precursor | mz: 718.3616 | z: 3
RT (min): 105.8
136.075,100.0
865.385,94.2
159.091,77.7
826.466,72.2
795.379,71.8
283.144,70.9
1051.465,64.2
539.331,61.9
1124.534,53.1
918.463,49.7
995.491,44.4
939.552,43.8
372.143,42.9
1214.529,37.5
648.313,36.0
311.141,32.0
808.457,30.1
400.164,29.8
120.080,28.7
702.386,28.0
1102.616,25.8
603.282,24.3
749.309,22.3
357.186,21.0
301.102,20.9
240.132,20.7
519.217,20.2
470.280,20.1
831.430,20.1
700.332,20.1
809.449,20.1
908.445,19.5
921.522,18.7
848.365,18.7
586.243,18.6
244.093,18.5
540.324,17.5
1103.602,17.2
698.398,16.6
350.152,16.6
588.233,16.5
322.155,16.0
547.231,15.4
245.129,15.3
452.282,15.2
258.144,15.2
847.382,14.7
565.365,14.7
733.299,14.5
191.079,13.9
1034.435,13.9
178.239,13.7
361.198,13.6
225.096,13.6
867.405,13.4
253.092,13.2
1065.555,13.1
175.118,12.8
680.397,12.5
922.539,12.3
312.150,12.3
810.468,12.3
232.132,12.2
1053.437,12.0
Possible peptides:
1. EKVLLDQIYWFN(deam)HFSNV - 0.85
2. EKVLLDQIYWFNHFSN(deam)V - 0.10
Elemental formula: C103H145N23O28
Theoretical neutral mass: 2152.0629 Da
Mass error: +0.0 ppm
Bond coverage: 6 of 16
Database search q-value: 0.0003
Identified fragments (best match):
136.075,100.0 <imm(Y)>
865.385,94.2 <y7>
159.091,77.7 <imm(W)>
826.466,72.2 <b7>
795.379,71.8 <?>
283.144,70.9 <?>
1051.465,64.2 <y8>
539.331,61.9 <?>
1124.534,53.1 <?>
918.463,49.7 <?>
995.491,44.4 <?>
939.552,43.8 <b8>
372.143,42.9 <?>
1214.529,37.5 <y9>
648.313,36.0 <?>
311.141,32.0 <?>
808.457,30.1 <b7-H2O>
400.164,29.8 <int. FN(deam)H>
120.080,28.7 <imm(F)>
702.386,28.0 <?>
1102.616,25.8 <b9>
603.282,24.3 <?>
749.309,22.3 <?>
357.186,21.0 <?>
301.102,20.9 <?>
240.132,20.7 <b2-H2O>
519.217,20.2 <?>
470.280,20.1 <b8++>
831.430,20.1 <?>
700.332,20.1 <?>
809.449,20.1 <b7-NH3>
908.445,19.5 <?>
921.522,18.7 <?>
848.365,18.7 <y7-NH3>
586.243,18.6 <int. WFN(deam)H>
244.093,18.5 <int. DQ>
540.324,17.5 <?>
1103.602,17.2 <?>
698.398,16.6 <?>
350.152,16.6 <int. YW>
588.233,16.5 <?>
322.155,16.0 <int. YW-CO>
547.231,15.4 <int. FN(deam)HF>
245.129,15.3 <?>
452.282,15.2 <?>
258.144,15.2 <b2>
847.382,14.7 <y7-H2O>
565.365,14.7 <?>
733.299,14.5 <?>
191.079,13.9 <?>
1034.435,13.9 <y8-NH3>
178.239,13.7 <?>
361.198,13.6 <?>
225.096,13.6 <?>
867.405,13.4 <?>
253.092,13.2 <int. N(deam)H>
1065.555,13.1 <?>
175.118,12.8 <?>
680.397,12.5 <b6-H2O>
922.539,12.3 <?>
312.150,12.3 <?>
810.468,12.3 <?>
232.132,12.2 <y2>
1053.437,12.0 <?>

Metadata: The sample: organism: Saccharomyces cerevisiae. enzyme=trypsin. Precursors were fragmented using HCD.